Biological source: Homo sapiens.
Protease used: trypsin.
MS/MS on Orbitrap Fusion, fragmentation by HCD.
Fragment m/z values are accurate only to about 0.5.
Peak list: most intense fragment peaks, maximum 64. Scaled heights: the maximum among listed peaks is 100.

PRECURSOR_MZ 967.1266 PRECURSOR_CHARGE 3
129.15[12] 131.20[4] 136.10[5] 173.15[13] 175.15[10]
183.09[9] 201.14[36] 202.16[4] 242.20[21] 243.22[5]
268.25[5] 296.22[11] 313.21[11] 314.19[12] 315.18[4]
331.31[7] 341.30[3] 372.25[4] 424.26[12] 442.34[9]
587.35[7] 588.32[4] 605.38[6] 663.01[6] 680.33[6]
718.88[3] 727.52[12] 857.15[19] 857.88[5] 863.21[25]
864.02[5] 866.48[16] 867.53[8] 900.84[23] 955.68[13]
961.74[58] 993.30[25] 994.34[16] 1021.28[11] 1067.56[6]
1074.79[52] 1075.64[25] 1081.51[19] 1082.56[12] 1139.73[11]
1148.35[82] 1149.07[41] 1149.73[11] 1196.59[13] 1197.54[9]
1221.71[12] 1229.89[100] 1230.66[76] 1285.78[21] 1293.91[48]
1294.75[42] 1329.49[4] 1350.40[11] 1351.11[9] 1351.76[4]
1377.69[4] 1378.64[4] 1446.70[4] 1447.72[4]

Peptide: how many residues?
Residue count: 23.

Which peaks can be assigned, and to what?
175.15 -> y1; 680.33 -> y5; 866.48 -> y7; 1081.51 -> y9; 1196.59 -> y10; 663.01 -> y11 2+; 727.52 -> y12 2+; 863.21 -> y14 2+; 993.30 -> y16 2+; 1074.79 -> y17 2+; 1148.35 -> y18 2+; 1229.89 -> y19 2+; 1293.91 -> y20 2+; 1350.40 -> y21 2+; 201.14 -> b2; 314.19 -> b3; 442.34 -> b4; 605.38 -> b5; 1446.70 -> b11; 183.09 -> b2-H2O; 296.22 -> b3-H2O; 424.26 -> b4-H2O; 587.35 -> b5-H2O; 173.15 -> a2; 900.84 -> y21 3+ or b14-H2O 2+; 136.10 -> imm(Y); 867.53 -> y7 iso1; 1082.56 -> y9 iso1; 1197.54 -> y10 iso1; 1447.72 -> b11 iso1

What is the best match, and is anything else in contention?
EALQYFYFLRDEKDSQGENMFLR, confident

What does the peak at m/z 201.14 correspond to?
What appears at m/z 201.14 is b2, namely the first 2 residues (EA), charge 1+.

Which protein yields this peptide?
Nuclear pore complex protein Nup93 (NUP93, Q8N1F7), residues 546 to 568.